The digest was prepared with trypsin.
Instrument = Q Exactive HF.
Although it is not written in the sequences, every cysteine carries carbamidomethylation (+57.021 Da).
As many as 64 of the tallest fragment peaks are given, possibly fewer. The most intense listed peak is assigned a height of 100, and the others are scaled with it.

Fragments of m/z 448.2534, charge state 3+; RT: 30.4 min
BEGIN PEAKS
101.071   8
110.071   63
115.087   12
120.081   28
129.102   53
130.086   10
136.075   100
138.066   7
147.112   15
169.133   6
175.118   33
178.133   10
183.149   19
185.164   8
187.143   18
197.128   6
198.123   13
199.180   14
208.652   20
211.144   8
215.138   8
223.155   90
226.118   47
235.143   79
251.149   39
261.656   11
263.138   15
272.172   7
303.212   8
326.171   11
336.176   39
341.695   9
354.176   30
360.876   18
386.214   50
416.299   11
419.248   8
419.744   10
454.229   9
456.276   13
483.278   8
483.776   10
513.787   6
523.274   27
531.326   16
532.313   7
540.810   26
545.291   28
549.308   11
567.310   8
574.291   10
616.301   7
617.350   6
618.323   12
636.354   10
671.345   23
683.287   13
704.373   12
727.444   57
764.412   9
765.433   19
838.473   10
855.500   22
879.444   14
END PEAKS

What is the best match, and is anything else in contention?
YVPQQPVDIKR
Probability: 99%
Alternatives: none found

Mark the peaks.
101.07 -> imm Q, 136.08 -> imm Y, 175.12 -> y1, 208.65 -> y3^2+, 235.14 -> a2, 263.14 -> b2, 303.21 -> y2, 354.18 -> internal-PQQ, 360.88 -> y9^3+, 416.30 -> y3, 419.25 -> y7-H2O^2+, 419.74 -> y7-NH3^2+, 483.28 -> y8-H2O^2+, 483.78 -> y8-NH3^2+, 531.33 -> y4, 540.81 -> y9^2+, 616.30 -> b5, 727.44 -> y6, 838.47 -> y7-NH3, 855.50 -> y7